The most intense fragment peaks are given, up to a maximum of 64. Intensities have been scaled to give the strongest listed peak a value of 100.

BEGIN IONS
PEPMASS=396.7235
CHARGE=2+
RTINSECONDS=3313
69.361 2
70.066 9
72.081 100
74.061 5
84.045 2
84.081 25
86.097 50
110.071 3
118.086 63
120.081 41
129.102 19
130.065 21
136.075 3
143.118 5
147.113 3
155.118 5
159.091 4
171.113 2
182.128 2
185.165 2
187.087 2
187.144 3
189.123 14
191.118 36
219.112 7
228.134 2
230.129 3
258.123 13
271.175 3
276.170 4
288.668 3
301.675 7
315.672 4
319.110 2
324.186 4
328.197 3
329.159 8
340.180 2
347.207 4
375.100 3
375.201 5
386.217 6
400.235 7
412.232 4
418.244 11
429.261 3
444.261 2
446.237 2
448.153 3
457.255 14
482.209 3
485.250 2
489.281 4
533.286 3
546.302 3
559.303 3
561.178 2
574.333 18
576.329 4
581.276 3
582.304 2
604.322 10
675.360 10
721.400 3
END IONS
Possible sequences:
- AFKAWAV [secure]
Molecular formula: C40H57N9O8
Monoisotopic mass: 791.4330 Da
Precursor mass error: -0.7 ppm
Explained intensity: 67%
Protein match: Albumin (ALB, P02768)
Residues: 234-240
Organism: Homo sapiens
Observed mass: 791.432 Da
Residues whose order the peaks leave open: none
Peak labels: 72.081 [imm V]; 118.086 [y1+]; 120.081 [imm F]; 191.118 [a2+]; 84.081 [imm K-NH3]; 574.333 [y5+]; 189.123 [y2+]; 457.255 [int. KAWA]; 258.123 [int. AW]; 418.244 [b4+]; 604.322 [b5+]; 675.360 [b6+]; 329.159 [int. AWA]; 400.235 [b4-H2O+]; 219.112 [b2+]; 386.217 [int. KAW]; 375.201 [y3+]; 159.091 [imm W]; 276.170 [int. FK]; 576.329 [a5+]; 347.207 [b3+]; 721.400 [y6+]; 533.286 [int. FKAW]; 230.129 [int. AW-CO]; 446.237 [y4+]; 171.113 [y2-H2O+]

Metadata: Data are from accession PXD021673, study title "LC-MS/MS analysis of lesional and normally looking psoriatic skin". Organism: Homo sapiens. The sample: material: healthy skin; clinical group: healthy volunteer. Digestion of the proteins employed trypsin. Instrument = Q Exactive; fragmentation = HCD.